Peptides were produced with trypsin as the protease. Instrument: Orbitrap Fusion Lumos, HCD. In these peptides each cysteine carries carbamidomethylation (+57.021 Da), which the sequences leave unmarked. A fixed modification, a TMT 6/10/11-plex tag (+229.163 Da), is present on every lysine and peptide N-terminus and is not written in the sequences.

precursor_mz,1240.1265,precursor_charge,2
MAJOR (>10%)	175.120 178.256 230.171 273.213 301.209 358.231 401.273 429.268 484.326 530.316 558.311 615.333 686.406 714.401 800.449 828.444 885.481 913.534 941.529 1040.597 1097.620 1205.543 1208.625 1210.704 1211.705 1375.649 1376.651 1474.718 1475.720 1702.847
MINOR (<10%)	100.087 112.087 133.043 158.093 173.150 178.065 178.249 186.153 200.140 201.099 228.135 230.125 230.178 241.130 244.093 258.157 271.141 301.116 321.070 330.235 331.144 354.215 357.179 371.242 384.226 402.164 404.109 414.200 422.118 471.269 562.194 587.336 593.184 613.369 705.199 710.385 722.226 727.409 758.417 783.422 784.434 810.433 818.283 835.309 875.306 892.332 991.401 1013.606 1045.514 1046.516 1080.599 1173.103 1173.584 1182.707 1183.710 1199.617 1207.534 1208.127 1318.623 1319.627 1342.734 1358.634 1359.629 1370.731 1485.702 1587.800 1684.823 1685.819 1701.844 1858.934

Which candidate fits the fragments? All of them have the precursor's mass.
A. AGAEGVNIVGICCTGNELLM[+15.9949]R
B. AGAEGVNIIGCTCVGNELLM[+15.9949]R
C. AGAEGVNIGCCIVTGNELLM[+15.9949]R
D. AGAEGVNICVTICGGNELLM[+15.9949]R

Option A. b and y ion matches: 13 for A, 9 for B, 10 for C and 9 for D.

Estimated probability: 99%
Peaks accounted for: [(175.120, "y1 +R"), (301.209, "b1 +A"), (358.231, "b2 +G"), (429.268, "b3 +A"), (558.311, "b4 +E"), (615.333, "b5 +G"), (714.401, "b6 +V"), (828.444, "b7 +N"), (941.529, "b8 +I"), (1040.597, "b9 +V"), (1097.620, "b10 +G"), (1210.704, "b11 +I"), (1370.731, "b12 +C"), (158.093, "y1-NH3"), (258.157, "y2-CH4SO"), (371.242, "y3-CH4SO"), (484.326, "y4-CH4SO"), (530.316, "y4-H2O"), (613.369, "y5-CH4SO"), (727.409, "y6-CH4SO"), (784.434, "y7-CH4SO"), (885.481, "y8-CH4SO"), (1045.514, "y9-CH4SO"), (1205.543, "y10-CH4SO"), (1318.623, "y11-CH4SO"), (1375.649, "y12-CH4SO"), (1474.718, "y13-CH4SO"), (1587.800, "y14-CH4SO"), (1701.844, "y15-CH4SO"), (810.433, "b7-H2O"), (1080.599, "b10-NH3"), (273.213, "a1"), (330.235, "a2"), (401.273, "a3"), (587.336, "a5"), (686.406, "a6"), (800.449, "a7"), (913.534, "a8"), (1182.707, "a11"), (1342.734, "a12"), (1208.127, "precursor-CH4SO(2+)"), (200.140, "NI-CO internal"), (228.135, "NI internal"), (244.093, "NE internal"), (271.141, "GVN internal"), (301.116, "GNE internal"), (321.070, "CC internal"), (331.144, "GIC internal"), (357.179, "NEL internal"), (384.226, "GVNI internal"), (402.164, "TGNE internal"), (404.109, "CCT-H2O internal"), (414.200, "GNEL internal"), (422.118, "CCT internal"), (112.087, "immonium R-NH3"), (133.043, "immonium C(cam)"), (230.171, "tag ion"), (1183.710, "a11 iso1"), (1211.705, "b11 iso1"), (1319.627, "y11-CH4SO iso1"), (1376.651, "y12-CH4SO iso1"), (1475.720, "y13-CH4SO iso1"), (1702.847, "y15-CH4SO iso1")]